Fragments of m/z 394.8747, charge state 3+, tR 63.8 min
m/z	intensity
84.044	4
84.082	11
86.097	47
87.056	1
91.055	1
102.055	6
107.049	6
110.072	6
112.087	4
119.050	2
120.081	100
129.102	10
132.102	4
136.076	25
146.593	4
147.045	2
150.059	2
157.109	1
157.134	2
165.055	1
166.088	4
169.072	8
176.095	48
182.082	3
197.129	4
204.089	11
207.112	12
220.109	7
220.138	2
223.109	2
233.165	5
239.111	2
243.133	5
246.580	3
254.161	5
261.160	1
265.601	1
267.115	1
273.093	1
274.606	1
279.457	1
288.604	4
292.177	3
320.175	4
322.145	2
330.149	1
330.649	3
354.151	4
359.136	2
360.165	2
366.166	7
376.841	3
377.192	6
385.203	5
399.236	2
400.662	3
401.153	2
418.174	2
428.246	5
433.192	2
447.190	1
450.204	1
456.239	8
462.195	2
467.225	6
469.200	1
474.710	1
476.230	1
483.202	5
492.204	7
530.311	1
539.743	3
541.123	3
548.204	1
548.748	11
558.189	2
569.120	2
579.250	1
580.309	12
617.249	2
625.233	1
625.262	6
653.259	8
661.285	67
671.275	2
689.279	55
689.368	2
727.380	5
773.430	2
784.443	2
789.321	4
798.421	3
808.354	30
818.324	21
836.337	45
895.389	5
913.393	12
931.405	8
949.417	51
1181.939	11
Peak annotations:
ion	m/z
y1 +Y	182.082
y3 +RE	467.225
y4 +L	580.309
y5 +F	727.380
y6 +A	798.421
b2 +RP	254.161
b3 +M	385.203
b4 +A	456.239
y3-NH3	450.204
b4-NH3++	220.109
a4	428.246
LRE internal	399.236
Imm-E-H2O	84.044
Imm-L/I	86.097
Imm-E	102.055
Imm-R-NH3	112.087
Imm-F	120.081
Imm-Y	136.076
Best candidate: RPMAFLREY (confidence 0.99)
PTMs: none; Monoisotopic mass: 1181.6015 Da; Explained intensity: 30%; Cleavages seen: 6 of 8; From protein: cAMP-dependent protein kinase type I-alpha regulatory subunit (PRKAR1A, P10644); Taxon: Homo sapiens; Measured neutral mass: 1181.602 Da; Residues whose order the peaks leave open: R1-P2, R7-E8

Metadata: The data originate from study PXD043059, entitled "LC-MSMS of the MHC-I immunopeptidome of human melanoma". Organism(s): Homo sapiens. Sample conditions: extract: MHC class I immunoprecipitated peptides. Which protease was used? None; the peptides were measured undigested. Tandem mass spectra were obtained on orbitrap.